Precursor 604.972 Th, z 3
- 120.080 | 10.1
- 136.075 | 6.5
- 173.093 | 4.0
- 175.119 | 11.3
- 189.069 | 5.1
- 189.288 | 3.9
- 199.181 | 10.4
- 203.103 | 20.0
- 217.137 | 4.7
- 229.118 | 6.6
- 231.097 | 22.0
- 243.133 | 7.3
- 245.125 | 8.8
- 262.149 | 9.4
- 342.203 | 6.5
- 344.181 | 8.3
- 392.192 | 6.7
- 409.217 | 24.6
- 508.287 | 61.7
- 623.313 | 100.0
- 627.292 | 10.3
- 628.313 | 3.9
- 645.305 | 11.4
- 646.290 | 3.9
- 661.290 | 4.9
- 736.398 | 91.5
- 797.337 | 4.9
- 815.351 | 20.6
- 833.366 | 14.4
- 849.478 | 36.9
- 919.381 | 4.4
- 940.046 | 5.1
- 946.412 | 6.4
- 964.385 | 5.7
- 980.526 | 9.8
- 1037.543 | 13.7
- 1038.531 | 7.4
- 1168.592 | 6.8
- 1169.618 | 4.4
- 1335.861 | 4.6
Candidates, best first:
#1 TELETAMGMIIDVFSR	0.90
Mods: none
Monoisotopic mass: 1811.8798 Da
Cleavages seen: 12 of 15
Organism: Homo sapiens
Precursor neutral mass: 1811.894 Da
Ion assignments: imm. F 120.08 | int(TA) 173.09 | y1 175.12 | int(MG) 189.07 | a2 203.10 | int(ID) 229.12 | b2 231.10 | int(EL) 243.13 | y2-NH3 245.13 | y2 262.15 | int(IID) 342.20 | b3 344.18 | y3-NH3 392.19 | y3 409.22 | y4 508.29 | y5 623.31 | b6-H2O 627.29 | b6 645.31 | y6 736.40 | b8-H2O 815.35 | b8 833.37 | y7 849.48 | y8 980.53 | y9 1037.54 | y10 1168.59

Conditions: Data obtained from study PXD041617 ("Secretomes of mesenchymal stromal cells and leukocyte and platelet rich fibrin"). Sampled organism(s): Homo sapiens. Sample conditions: material: L-PRF conditioned medium; extract: conditioned medium, 3 kDa ultrafiltration. The peptides come from proteins digested with trypsin. Mass spectrometer LTQ Orbitrap Elite, fragmentation HCD.